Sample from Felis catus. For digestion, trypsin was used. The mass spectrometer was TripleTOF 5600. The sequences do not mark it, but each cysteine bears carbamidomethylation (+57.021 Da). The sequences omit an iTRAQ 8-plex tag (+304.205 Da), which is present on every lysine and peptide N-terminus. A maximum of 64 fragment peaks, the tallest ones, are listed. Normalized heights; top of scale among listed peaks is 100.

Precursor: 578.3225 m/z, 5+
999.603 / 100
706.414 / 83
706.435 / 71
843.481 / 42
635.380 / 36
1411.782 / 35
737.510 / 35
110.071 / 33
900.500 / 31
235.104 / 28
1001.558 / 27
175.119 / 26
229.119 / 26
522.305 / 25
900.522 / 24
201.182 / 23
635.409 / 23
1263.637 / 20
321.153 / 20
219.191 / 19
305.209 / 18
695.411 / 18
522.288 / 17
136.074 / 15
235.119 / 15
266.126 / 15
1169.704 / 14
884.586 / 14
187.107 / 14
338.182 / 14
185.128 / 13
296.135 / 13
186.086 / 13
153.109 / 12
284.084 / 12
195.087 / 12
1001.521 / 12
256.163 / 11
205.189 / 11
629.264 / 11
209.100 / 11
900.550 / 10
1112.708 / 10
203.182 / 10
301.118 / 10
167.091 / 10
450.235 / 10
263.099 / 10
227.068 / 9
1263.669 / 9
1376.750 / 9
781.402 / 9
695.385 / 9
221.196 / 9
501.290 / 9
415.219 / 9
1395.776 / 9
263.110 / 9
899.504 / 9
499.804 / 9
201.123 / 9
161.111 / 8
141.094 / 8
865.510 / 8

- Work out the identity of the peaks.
  175.119: y1
338.182: y2
522.305: y4
635.380: y5
706.435: y6
843.481: y7
900.500: y8
1001.558: y9
1263.637: y11
1376.750: y12
737.510: b1
884.586: b2
999.603: b3
1112.708: b4
1169.704: b5
321.153: y2-NH3
1395.776: b7-NH3
167.091: int(GH-CO)
185.128: int(AL)
186.086: int(GQ)
195.087: int(GH)
201.123: int(DL-CO)
229.119: int(DL)
266.126: int(GHA)
296.135: int(TGH)
110.071: imm H
136.074: imm Y
305.209: cleaved tag

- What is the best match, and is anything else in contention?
  1. KFDLGQDVIDFTGHALALYR [very high, 99%]

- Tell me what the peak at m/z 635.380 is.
  The signal at m/z 635.380 is annotated y5: the last 5 residues (LALYR), charge 1+.

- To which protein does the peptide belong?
  Rab GDP dissociation inhibitor (GDI2, A0ABI7Y7N5), residues 174 to 193.

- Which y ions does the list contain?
  y1, y2, y4, y5, y6, y7, y8, y9, y11 and y12.